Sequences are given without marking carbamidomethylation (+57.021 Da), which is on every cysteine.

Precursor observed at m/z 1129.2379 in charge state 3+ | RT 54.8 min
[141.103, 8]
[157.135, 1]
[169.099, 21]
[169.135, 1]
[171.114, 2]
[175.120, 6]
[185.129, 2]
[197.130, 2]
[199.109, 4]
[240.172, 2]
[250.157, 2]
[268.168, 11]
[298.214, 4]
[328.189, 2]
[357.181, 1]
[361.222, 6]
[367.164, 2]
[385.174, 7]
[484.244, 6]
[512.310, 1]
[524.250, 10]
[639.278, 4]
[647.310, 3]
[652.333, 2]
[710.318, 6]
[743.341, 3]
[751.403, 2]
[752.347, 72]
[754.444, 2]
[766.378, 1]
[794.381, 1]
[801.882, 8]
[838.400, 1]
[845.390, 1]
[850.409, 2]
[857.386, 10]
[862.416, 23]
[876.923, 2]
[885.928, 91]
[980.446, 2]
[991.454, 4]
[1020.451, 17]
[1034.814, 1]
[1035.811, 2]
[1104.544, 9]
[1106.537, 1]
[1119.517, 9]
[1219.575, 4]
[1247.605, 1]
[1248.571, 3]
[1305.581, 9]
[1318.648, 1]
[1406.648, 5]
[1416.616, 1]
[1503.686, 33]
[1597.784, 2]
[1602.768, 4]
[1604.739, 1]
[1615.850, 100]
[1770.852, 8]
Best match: NVYYN[+0.9840]EATGNKYVPRAILVDLEPGTMDSVR (toss-up) or NVYYNEATGN[+0.9840]KYVPRAILVDLEPGTMDSVR (long shot) or N[+0.9840]VYYNEATGNKYVPRAILVDLEPGTMDSVR (long shot)
From protein: Tubulin beta-2B chain (TUBB2B, Q9BVA1)
Residues: 48-77
Protein's organism: Homo sapiens
Precursor neutral mass: 3384.692 Da
Peak labels (top candidate): y1 175.120, y3 361.222, y8 862.416, y9 991.454, y10 1104.544, y11 1219.575, y12 1318.648, y15 1615.850, b15 1770.852, b15++ 885.928, y8-NH3 845.390, b15-H2O++ 876.923, b29-NH3++ 1597.784, AI-CO internal 157.135, VP-CO internal 169.135, AI internal 185.129, VP internal 197.130, AIL internal 298.214, LVD internal 328.189, EPGT internal 385.174

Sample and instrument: Organism of origin: Homo sapiens. Peptide fragmentation: HCD.